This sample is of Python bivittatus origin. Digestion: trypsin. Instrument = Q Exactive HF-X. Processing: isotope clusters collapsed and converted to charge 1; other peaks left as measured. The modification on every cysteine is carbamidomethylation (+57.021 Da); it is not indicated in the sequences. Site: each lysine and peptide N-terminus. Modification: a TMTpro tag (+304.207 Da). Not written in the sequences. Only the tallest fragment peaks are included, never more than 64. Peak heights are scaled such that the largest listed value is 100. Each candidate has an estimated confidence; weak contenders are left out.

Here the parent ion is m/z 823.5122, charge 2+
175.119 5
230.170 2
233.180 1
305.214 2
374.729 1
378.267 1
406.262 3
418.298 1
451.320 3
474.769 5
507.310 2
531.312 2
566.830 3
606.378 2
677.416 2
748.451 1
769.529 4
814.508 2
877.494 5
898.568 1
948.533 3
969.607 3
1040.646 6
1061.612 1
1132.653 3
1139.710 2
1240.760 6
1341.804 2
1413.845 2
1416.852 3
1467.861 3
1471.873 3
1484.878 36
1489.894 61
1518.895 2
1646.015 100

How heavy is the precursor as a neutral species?
Taking the proton mass 1.00728 off the m/z and then multiplying by 2 gives 1645.010 Da.

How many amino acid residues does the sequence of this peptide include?
Number of residues: 13.

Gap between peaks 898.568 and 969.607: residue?
It works out to 71.039, which fits alanine (A) (residue mass 71.037).

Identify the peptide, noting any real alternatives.
TTVAAEAIALLLR - 99%

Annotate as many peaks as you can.
175.119 (y1+ +R), 769.529 (y7+), 898.568 (y8+ +E), 969.607 (y9+ +A), 1040.646 (y10+ +A), 1139.710 (y11+ +V), 1240.760 (y12+ +T), 406.262 (b1+ +T), 507.310 (b2+ +T), 606.378 (b3+ +V), 677.416 (b4+ +A), 748.451 (b5+ +A), 877.494 (b6+ +E), 948.533 (b7+ +A), 1061.612 (b8+ +I), 1132.653 (b9+ +A), 378.267 (a1+), 814.508 (precursor-H2O++), 1646.015 (precursor+), 305.214 (tag ion)

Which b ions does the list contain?
b1, b2, b3, b4, b5, b6, b7, b8 and b9.